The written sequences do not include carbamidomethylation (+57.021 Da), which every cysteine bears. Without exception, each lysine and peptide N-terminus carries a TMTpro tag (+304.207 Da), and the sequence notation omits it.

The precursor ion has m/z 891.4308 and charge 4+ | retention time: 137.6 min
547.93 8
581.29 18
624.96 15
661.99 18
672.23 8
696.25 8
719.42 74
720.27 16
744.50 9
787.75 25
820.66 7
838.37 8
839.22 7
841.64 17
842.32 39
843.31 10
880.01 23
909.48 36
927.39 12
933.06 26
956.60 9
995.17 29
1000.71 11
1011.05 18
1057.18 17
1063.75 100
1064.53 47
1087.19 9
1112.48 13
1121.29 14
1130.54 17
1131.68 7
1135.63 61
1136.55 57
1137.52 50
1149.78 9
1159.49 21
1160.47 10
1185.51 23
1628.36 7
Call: LDKELDDYREESEEYMAAADEYNR
Certainty: 0.99
Also possible: -
Elemental formula: C140[13C]14H234N34[15N]4O56S
Theoretical neutral mass: 3561.6703 Da
Precursor error: +6.7 ppm
Explained intensity: 48%
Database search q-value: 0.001
Observed mass: 3561.694 Da
Order not fixed by the main ion series: L1-D2, K3-E4, L5-D6, Y8-E13, Y15-M16, E21-N23
Peak labels: {"547.93": "b4^2+", "581.29": "y4", "661.99": "b6^2+", "696.25": "y5", "719.42": "b7^2+", "744.50": "b13^3+", "787.75": "b14^3+", "838.37": "y7", "909.48": "y8", "933.06": "b18^3+", "956.60": "b19^3+", "995.17": "b20^3+", "1011.05": "y22^3+", "1063.75": "y17^2+", "1121.29": "y18^2+", "1130.54": "b23^3+", "1185.51": "y10-H2O"}

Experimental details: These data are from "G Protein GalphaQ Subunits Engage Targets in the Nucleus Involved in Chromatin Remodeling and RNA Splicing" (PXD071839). The sample was prepared from Homo sapiens. Sample details: strain: HEK293A; material: cells; extract: streptavidin pulldown of biotinylated proteins; multiplexed conditions: Galphaq(Q209L)-TurboID, Galphaq(wild type)-TurboID, TurboID-CaaX control. The digestion used trypsin. MS/MS on Orbitrap Fusion, fragmentation by CID. MS2 resolution: low (0.5 m/z tolerance).